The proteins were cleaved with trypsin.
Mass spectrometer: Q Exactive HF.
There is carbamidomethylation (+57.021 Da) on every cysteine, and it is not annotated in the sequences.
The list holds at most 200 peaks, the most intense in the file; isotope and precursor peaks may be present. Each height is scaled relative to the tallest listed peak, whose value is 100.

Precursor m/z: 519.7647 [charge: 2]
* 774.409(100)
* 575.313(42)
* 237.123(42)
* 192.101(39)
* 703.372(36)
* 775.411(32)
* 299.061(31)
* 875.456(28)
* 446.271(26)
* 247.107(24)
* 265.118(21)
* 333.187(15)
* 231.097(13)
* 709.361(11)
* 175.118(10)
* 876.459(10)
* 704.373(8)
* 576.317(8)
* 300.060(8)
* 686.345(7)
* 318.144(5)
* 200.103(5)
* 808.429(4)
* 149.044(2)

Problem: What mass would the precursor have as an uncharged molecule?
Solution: M = (m/z − 1.00728) × 2 = 1037.515 Da.

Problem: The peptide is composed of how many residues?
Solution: The peptide has 9 residues.

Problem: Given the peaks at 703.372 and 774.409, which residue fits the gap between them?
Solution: Difference 71.037, in line with alanine (A) (residue mass 71.037).

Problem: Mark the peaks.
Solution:
- y1, 175.118
- internal AQ, 200.103
- a2, 237.123
- b2-H2O, 247.107
- b2, 265.118
- b3-H2O, 318.144
- y3, 333.187
- y4, 446.271
- y5, 575.313
- y5 13C, 576.317
- y6-NH3, 686.345
- y6, 703.372
- y6 13C, 704.373
- y7, 774.409
- y7 13C, 775.411
- y8, 875.456
- y8 13C, 876.459

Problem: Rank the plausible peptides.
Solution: YTAQEISAR
Match probability: 99%
Could also be: nothing close

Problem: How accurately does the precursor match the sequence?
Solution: Since the calculated m/z is 519.7644, the error works out to +0.6 ppm.